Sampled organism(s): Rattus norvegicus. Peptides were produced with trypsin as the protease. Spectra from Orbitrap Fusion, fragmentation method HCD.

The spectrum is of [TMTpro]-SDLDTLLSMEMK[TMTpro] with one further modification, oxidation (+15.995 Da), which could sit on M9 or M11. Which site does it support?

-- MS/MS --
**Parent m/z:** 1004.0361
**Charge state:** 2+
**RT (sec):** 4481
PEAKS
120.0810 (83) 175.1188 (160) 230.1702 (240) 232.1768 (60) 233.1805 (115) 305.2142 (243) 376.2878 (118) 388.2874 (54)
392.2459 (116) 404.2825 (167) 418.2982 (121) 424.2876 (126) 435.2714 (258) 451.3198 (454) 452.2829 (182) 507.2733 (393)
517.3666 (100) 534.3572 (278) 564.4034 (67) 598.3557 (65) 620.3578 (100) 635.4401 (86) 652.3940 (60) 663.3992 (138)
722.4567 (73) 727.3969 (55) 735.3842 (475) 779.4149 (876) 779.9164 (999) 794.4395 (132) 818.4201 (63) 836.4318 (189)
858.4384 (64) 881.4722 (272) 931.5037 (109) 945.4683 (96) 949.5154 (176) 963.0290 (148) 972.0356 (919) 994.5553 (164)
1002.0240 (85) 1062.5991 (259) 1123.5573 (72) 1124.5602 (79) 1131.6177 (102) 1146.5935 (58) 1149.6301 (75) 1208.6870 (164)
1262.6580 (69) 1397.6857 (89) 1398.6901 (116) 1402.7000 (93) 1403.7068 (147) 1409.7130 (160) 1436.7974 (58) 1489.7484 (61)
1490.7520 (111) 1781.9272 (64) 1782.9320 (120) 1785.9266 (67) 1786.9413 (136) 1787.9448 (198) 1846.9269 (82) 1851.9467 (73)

On the basis of y(2) at 598.3557, y(3) at 727.3969 and b(10) at 1409.7130, the site that fits is M11, not M9. The modification is located at M11, i.e. [TMTpro]-SDLDTLLSMEM[Oxidation]K[TMTpro].

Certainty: 0.99
Peak annotations:
305.2142: intact tag
392.2459: b(1)
451.3198: y(1)
507.2733: b(2)
534.3572: y(2)-CH4SO
598.3557: y(2)
620.3578: b(3)
663.3992: y(3)-CH4SO
727.3969: y(3)
735.3842: b(4)
794.4395: y(4)-CH4SO
818.4201: b(5)-H2O
836.4318: b(5)
858.4384: y(4)
881.4722: y(5)-CH4SO
931.5037: b(6)-H2O
945.4683: y(5)
949.5154: b(6)
972.0356: precursor-CH4SO^2+
994.5553: y(6)-CH4SO
1062.5991: b(7)
1131.6177: b(8)-H2O
1149.6301: b(8)
1208.6870: y(8)-CH4SO
1262.6580: b(9)-H2O
1409.7130: b(10)
1436.7974: y(10)-CH4SO